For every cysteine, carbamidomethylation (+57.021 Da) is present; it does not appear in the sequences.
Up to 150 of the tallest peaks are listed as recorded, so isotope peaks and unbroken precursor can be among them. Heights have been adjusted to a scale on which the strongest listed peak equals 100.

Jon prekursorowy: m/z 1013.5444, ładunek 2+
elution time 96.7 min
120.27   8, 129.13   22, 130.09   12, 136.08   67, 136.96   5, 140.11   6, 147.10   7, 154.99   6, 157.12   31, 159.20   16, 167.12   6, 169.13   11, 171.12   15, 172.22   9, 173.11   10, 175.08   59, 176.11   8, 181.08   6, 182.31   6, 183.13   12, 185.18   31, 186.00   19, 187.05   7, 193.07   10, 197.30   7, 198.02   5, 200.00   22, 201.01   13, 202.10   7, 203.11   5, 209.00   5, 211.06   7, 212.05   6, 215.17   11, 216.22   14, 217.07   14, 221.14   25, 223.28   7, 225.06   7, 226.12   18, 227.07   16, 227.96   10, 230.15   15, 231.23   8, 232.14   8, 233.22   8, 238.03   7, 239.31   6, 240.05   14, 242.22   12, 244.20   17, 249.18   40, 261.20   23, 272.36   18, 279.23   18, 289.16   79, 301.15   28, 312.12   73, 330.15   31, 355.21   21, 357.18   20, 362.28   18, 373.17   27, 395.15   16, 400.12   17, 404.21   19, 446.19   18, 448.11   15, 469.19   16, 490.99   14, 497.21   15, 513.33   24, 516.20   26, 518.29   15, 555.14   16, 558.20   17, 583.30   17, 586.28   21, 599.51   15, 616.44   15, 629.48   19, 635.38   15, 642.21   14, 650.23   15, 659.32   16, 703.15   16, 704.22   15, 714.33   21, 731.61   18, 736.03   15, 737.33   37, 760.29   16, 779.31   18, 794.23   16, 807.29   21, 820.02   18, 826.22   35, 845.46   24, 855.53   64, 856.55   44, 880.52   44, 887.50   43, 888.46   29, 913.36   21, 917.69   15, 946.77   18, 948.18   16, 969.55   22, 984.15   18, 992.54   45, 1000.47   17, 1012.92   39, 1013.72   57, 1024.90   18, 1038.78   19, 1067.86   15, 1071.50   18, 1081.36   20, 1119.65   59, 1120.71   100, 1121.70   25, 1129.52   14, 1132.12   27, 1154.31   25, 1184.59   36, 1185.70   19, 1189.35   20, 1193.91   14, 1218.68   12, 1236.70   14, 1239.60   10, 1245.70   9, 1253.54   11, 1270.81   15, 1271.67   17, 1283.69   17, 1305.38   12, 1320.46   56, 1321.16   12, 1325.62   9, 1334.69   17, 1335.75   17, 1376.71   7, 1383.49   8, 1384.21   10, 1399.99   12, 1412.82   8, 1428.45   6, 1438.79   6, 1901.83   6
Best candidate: LQDSGIEVLAIPASELGTGR (prob. 90%)
Modified residues: none
Formula: C87H148N24O31
Calculated monoisotopic mass: 2025.0742 Da
Share of listed intensity explained: 14%
Bonds covered: 10 of 19
Protein: Arginine deiminase (arcA, I7GE59)
Taxon: Mycolicibacterium smegmatis
Peak annotations: 157.12 = y1-H2O | 175.08 = y1 | 215.17 = y2-NH3 | 225.06 = b2-NH3 | 242.22 = b2 | 357.18 = b3 | 373.17 = y4-NH3 | 586.28 = a6 | 887.50 = y9 | 888.46 = y9 isotope | 1000.47 = y10 | 1071.50 = y11 | 1184.59 = y12 | 1185.70 = y12 isotope | 1218.68 = b12-H2O | 1236.70 = b12 | 1283.69 = y13 | 1376.71 = b14-H2O | 1412.82 = y14

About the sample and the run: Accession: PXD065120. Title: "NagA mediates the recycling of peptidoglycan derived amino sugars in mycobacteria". The analysed material came from Mycolicibacterium smegmatis. The sample: material: whole cells; medium: Middlebrook 7H9; time: mid-exponential phase (OD600 0.8); genotype: nagA deletion mutant. For digestion, trypsin was used. MS instrument: Orbitrap Fusion. Fragment tolerance: 0.5 m/z.